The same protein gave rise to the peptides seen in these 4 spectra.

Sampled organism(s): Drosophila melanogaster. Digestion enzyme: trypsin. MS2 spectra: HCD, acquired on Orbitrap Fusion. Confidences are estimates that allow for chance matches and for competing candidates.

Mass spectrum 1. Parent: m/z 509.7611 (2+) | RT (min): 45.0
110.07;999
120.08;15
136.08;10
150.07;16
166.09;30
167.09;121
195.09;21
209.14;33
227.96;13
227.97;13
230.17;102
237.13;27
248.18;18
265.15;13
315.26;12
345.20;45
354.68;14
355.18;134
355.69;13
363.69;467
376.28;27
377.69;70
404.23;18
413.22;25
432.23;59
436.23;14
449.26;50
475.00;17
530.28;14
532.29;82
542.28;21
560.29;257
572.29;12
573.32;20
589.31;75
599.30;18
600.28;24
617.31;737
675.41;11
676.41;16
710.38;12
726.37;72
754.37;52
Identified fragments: y1 +F at 166.09, y2 +V at 265.15, b1 +[+229.1629]-D at 345.20, b2 +S at 432.23, b3 +Q at 560.29, b4 +G at 617.31, b5 +H at 754.37, b5^2 at 377.69, b3-18 at 542.28, b4-18 at 599.30, b4-17 at 600.28, a2 at 404.23, a3 at 532.29, a4 at 589.31, a5 at 726.37, GH-28 internal at 167.09, GH internal at 195.09, HV-28 internal at 209.14, HV internal at 237.13, immonium H at 110.07, immonium F at 120.08, cleaved tag at 230.17
Match: [+229.1629]-DSQGHVF, 0.98

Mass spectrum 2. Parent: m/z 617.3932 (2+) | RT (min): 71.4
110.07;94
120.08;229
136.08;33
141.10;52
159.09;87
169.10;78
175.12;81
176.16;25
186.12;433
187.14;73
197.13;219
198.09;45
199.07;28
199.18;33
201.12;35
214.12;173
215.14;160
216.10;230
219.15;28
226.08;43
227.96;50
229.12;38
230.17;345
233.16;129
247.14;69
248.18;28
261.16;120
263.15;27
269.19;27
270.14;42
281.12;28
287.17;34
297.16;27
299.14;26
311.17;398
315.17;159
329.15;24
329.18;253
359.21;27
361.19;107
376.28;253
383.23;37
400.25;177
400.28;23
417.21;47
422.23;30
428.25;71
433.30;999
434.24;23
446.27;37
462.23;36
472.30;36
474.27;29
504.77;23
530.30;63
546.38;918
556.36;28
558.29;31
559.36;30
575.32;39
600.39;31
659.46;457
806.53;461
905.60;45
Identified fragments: y1 +K[+229.1629] at 376.28, y2 +G at 433.30, y3 +I at 546.38, y4 +I at 659.46, y5 +F at 806.53, y6 +V at 905.60, b2 +LT at 215.14, b3 +N at 329.18, b4 +V at 428.25, b5 +F at 575.32, b2-18 at 197.13, b3-18 at 311.17, b5-17 at 558.29, a2 at 187.14, a4 at 400.25, NV-28 internal at 186.12, TN-18 internal at 198.09, NV internal at 214.12, TN internal at 216.10, VF-28 internal at 219.15, FI-28 internal at 233.16, VF internal at 247.14, FI internal at 261.16, TNV-18 internal at 297.16, TNV internal at 315.17, NVF internal at 361.19, TNVF internal at 462.23, NVFI internal at 474.27, immonium F at 120.08, cleaved tag at 230.17
Match: LTNVFIIGK[+229.1629], 0.99

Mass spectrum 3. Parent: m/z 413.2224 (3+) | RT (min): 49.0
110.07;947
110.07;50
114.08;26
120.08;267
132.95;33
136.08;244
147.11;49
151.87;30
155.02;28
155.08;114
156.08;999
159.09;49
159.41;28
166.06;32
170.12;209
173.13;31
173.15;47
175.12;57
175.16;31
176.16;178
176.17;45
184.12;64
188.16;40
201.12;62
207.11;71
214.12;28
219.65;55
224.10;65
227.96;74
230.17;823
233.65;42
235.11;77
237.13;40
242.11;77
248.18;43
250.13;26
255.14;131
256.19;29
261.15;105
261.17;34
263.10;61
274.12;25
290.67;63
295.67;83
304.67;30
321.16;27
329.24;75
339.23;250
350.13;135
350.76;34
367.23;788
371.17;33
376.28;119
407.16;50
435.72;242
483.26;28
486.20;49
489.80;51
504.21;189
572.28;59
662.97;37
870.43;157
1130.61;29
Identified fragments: y1 +H at 156.08, y2 +V at 255.14, y4 +DI at 483.26, b1 +[+229.1629]-H at 367.23, b1^2 at 184.12, b3^2 +PG at 261.15, b4^2 +S at 304.67, b6 +FD at 870.43, b6^2 at 435.72, y2-18 at 237.13, b4-18^2 at 295.67, a1 at 339.23, PG internal at 155.08, SF-28 internal at 207.11, PGS-18 internal at 224.10, SF internal at 235.11, PGS internal at 242.11, FD internal at 263.10, SFD internal at 350.13, GSFD internal at 407.16, PGSFD internal at 504.21, immonium H at 110.07, immonium F at 120.08, cleaved tag at 230.17
Match: [+229.1629]-HPGSFDIVH, 0.99

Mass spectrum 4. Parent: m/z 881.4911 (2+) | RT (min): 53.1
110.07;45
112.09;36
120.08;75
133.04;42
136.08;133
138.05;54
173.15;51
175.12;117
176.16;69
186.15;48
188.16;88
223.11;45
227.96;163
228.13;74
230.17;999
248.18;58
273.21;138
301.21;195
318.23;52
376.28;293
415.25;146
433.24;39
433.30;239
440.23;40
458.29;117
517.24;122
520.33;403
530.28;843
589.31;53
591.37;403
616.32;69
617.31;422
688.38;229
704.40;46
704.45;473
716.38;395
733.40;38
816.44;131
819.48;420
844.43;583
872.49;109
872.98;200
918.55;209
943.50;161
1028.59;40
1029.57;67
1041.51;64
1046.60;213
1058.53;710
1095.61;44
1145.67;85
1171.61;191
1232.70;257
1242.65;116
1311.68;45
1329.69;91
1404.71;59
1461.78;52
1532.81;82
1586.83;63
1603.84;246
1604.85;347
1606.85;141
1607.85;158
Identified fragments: y1 +K[+229.1629] at 376.28, y2 +G at 433.30, y3 +S at 520.33, y4 +A at 591.37, y5 +I at 704.45, y6 +D at 819.48, y7 +V at 918.55, y8 +Q at 1046.60, y9 +V at 1145.67, y10 +S at 1232.70, y12 +ND at 1461.78, b1 +[+229.1629]-A at 301.21, b2 +N at 415.25, b3 +D at 530.28, b4 +S at 617.31, b5 +V at 716.38, b6 +Q at 844.43, b7 +V at 943.50, b8 +D at 1058.53, b9 +I at 1171.61, b10 +A at 1242.65, b11 +S at 1329.69, y8-18 at 1028.59, y8-17 at 1029.57, b8-17 at 1041.51, b11-18 at 1311.68, a1 at 273.21, a4 at 589.31, a5 at 688.38, a6 at 816.44, p-18^2 at 872.49, p-17^2 at 872.98, VQ internal at 228.13, cleaved tag at 230.17
Match: [+229.1629]-ANDSVQVDIASGK[+229.1629], 0.99

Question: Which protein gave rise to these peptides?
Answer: Small ribosomal subunit protein eS4 (RpS4, P41042).

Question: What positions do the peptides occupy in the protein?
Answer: ANDSVQVDIASGK (156-168), HPGSFDIVH (201-209), DSQGHVF (212-218), LTNVFIIGK (222-230).

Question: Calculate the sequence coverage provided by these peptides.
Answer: Coverage = 38/261 residues = 15%.